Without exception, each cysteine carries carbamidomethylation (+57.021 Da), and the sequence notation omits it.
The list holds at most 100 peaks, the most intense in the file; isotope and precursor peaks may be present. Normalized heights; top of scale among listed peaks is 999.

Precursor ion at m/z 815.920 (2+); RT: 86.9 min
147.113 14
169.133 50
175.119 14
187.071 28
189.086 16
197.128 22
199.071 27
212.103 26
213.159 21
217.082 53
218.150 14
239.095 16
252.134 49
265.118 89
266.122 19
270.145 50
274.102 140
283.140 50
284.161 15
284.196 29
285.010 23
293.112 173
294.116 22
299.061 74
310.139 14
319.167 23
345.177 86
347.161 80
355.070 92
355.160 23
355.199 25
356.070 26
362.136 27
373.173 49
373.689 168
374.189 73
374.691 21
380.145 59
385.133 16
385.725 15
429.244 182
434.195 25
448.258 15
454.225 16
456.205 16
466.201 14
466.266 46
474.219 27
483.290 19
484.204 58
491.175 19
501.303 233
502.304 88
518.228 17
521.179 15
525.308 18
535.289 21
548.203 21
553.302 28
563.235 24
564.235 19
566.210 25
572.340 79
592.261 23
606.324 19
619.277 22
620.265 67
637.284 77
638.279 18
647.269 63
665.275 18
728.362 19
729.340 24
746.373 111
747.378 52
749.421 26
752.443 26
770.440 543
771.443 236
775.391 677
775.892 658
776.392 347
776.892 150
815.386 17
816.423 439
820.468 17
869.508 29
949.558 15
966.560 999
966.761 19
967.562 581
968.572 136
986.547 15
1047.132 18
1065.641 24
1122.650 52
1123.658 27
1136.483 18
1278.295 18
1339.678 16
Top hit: YESEGVPVPTAPSVAK 0.99
Elemental formula: C73H115N17O25; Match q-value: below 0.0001; Protein match: Transcription termination/antitermination protein NusA (nusA, Q6MMS7); Location: 419-434; Organism: Bdellovibrio bacteriovorus; Measured neutral mass: 1629.825 Da
Peak annotations: 966.560 (y10), 967.562 (y10 13C), 770.440 (y8), 771.443 (y8 13C), 501.303 (y5), 293.112 (b2), 274.102 (SEG internal), 968.572 (y10 13C2), 265.118 (a2), 502.304 (y5 13C), 572.340 (y6), 637.284 (a6), 647.269 (b6-H2O), 380.145 (b3), 217.082 (ES internal), 1122.650 (y12), 169.133 (VP-CO internal), 270.145 (PTA internal), 373.173 (SEGV internal), 252.134 (PTA-H2O internal), 466.266 (PVPTA internal), 869.508 (y9), 187.071 (EG internal), 553.302 (PTAPSV internal), 1123.658 (y12 13C), 362.136 (b3-H2O), 199.071 (ES-H2O internal), 566.210 (b5), 355.199 (APSV internal), 294.116 (b2 13C), 197.128 (VP internal), 548.203 (b5-H2O), 483.290 (y5-H2O), 491.175 (b4-H2O), 266.122 (a2 13C), 665.275 (b6), 189.086 (ES-CO internal), 284.161 (PSV internal), 385.725 (y8++), 147.113 (y1), 218.150 (y2)

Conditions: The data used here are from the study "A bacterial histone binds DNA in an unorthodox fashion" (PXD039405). Experimental condition: organism: Bdellovibrio bacteriovorus; material: cells; extract: whole cell extract; method: Q Exactive, HCD, 120 min gradient. Proteolysis: trypsin. Note that fragmentation was by HCD.